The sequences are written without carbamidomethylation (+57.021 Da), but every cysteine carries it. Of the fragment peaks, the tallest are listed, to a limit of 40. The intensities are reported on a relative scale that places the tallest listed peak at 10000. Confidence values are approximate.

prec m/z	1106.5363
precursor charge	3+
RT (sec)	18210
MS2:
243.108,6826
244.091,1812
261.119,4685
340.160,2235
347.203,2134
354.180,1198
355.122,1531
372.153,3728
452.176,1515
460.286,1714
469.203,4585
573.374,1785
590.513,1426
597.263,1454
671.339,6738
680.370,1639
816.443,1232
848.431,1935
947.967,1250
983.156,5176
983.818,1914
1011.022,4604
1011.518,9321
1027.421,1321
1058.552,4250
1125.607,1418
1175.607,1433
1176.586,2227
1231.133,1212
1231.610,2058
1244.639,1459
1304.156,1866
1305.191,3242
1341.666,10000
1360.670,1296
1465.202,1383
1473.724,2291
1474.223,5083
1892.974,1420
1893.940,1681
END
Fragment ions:
y3	347.20
y4	460.29
y5	573.37
y7	816.44
y10	1058.55
y12	1244.64
y13	1341.67
y13^2+	671.34
y19	1892.97
y20^2+	1011.02
y23^2+	1175.61
y25^2+	1304.16
y28^2+	1473.72
b2	244.09
b3	372.15
b4	469.20
y24-NH3^2+	1231.13
y28-NH3^2+	1465.20
b3-NH3	355.12
b4-NH3	452.18
int NQ	243.11
int NQP	340.16
int PNQEQ	597.26
y20^2+ isotope	1011.52
y28^2+ isotope	1474.22
Peptide: (ac)-SNQPNQEQTEVKPTPANAPADNGANELLTAR (confidence 90%)
Modified residues: acetylation on the N-terminus
Formula: C137H221N43O53
Monoisotopic mass: 3316.5920 Da
Error: -1.5 ppm
Share of listed intensity explained: 72%
Backbone bonds with an ion: 14 of 30
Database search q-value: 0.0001
Protein: Receptor expression-enhancing protein (TRIADDRAFT_37376, B3RSD9)
Position in protein: 2-32
Neutral mass: 3316.587 Da

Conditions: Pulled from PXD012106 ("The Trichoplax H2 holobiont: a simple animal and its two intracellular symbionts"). The sample material stems from Trichoplax sp. H2. Sample conditions: material: whole animals. enzyme=trypsin. Instrument: Q Exactive, HCD.